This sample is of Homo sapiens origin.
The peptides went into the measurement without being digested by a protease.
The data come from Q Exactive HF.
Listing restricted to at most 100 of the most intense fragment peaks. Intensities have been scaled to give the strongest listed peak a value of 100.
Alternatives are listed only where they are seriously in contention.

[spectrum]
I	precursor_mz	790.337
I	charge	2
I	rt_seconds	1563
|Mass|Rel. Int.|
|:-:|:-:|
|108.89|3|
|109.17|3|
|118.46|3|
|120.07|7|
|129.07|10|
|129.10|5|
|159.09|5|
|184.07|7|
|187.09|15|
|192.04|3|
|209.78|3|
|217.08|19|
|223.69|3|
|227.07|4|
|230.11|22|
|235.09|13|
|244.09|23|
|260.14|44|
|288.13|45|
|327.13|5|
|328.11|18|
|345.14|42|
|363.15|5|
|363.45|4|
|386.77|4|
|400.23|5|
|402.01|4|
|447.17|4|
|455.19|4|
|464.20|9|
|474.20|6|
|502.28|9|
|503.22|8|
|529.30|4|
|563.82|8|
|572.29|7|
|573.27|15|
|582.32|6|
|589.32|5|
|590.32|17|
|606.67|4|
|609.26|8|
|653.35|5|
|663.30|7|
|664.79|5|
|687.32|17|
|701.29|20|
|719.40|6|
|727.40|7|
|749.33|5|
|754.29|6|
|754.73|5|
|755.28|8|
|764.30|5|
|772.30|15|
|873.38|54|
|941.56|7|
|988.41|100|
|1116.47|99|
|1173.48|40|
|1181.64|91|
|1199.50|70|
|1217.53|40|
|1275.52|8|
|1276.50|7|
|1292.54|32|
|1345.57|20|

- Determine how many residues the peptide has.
  A total of 13 residues.

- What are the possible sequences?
  1. TWQRDGEDQTQDT | confident, 99%

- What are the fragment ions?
  * 120.07 = y1
* 159.09 = immonium W
* 217.08 = y2-H2O
* 230.11 = internal QT
* 235.09 = y2
* 244.09 = internal DQ
* 260.14 = a2
* 288.13 = b2
* 345.14 = y3-H2O
* 363.15 = y3
* 447.17 = y4-NH3
* 464.20 = y4
* 572.29 = b4
* 609.26 = b10^2
* 664.79 = b11-NH3^2
* 687.32 = b5
* 873.38 = b7
* 988.41 = b8
* 1116.47 = b9
* 1199.50 = b10-H2O
* 1217.53 = b10
* 1275.52 = y11-NH3
* 1292.54 = y11
* 1345.57 = b11

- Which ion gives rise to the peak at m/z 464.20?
  m/z 464.20: y4, the last 4 residues (TQDT), charge 1+.

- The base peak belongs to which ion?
  You are looking at b8 at m/z 988.41, which corresponds to the first 8 residues (TWQRDGED), charge 1+.